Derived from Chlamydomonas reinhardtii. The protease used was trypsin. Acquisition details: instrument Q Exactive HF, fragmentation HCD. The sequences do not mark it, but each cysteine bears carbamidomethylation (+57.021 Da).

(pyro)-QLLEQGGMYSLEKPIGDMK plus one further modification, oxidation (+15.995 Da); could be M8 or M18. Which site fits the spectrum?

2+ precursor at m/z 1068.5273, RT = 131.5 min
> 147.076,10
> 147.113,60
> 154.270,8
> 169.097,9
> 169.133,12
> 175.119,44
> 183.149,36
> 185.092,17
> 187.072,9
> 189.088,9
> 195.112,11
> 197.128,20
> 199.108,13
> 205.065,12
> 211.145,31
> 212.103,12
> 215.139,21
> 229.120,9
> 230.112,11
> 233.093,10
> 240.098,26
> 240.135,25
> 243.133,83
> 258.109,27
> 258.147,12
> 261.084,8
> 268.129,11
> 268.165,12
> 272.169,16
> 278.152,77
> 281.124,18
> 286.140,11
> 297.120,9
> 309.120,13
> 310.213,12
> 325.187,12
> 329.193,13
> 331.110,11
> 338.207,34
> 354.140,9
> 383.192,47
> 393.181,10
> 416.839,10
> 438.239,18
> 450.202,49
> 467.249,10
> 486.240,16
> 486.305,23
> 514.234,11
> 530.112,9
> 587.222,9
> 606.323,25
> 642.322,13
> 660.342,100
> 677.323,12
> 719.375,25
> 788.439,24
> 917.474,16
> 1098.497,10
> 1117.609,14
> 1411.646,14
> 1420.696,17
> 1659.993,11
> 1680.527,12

Evidence: y2 at 278.152, y4 at 450.202 and y6 at 660.342. Fits M8. Does not fit M18. Modified at M8: (pyro)-QLLEQGGM(ox)YSLEKPIGDMK.

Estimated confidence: 0.99
Peak identities: 147.113 y1 | 197.128 a2 | 268.165 int(PIG) | 278.152 y2 | 286.140 int(IGD) | 310.213 a3 | 338.207 b3 | 383.192 int(PIGD) | 393.181 y3 | 450.202 y4 | 467.249 b4 | 514.234 int(PIGDM) | 642.322 y6-H2O | 660.342 y6 | 788.439 y7 | 917.474 y8 | 1117.609 y10